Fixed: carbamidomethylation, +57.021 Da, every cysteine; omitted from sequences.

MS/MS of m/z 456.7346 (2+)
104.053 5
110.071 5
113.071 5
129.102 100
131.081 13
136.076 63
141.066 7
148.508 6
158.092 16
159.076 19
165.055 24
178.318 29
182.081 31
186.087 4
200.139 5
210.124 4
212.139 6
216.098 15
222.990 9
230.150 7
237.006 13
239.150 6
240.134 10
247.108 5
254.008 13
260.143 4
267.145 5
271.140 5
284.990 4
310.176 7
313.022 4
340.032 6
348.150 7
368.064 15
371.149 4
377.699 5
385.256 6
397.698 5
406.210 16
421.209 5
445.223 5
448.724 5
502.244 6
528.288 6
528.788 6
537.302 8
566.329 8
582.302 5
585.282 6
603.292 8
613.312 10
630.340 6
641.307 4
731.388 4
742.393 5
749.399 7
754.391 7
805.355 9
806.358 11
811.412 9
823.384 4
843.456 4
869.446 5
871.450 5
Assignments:
182.081,y1
310.176,y2
566.329,y4
754.391,y6
377.699,y6++
811.412,y7
406.210,y7++
159.076,b2
216.098,b3
603.292,b6
731.388,b7
421.209,y3-NH3
397.698,y7-NH3++
141.066,b2-H2O
585.282,b6-H2O
131.081,a2
385.256,KQK internal
445.223,GMKQ internal
104.053,immonium M
136.076,immonium Y
Proposed peptides:
1) TGGMKQKY (99%)
Molecular formula: C39H65N11O12S | Precursor error: +1.3 ppm | Protein match: Ceruloplasmin (CP, P00450) | Position in protein: 706-713 | Species: Homo sapiens | Measured neutral mass: 911.455 Da | Residues the ladder does not order: K5-Q6

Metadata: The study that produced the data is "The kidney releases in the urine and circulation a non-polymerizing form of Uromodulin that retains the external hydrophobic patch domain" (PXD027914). The sample was taken from Homo sapiens. Recorded for this sample: method: Orbitrap Fusion Lumos, chymotrypsin digest, EThcD. Protease for the digest: chymotrypsin. Fragmentation = HCD.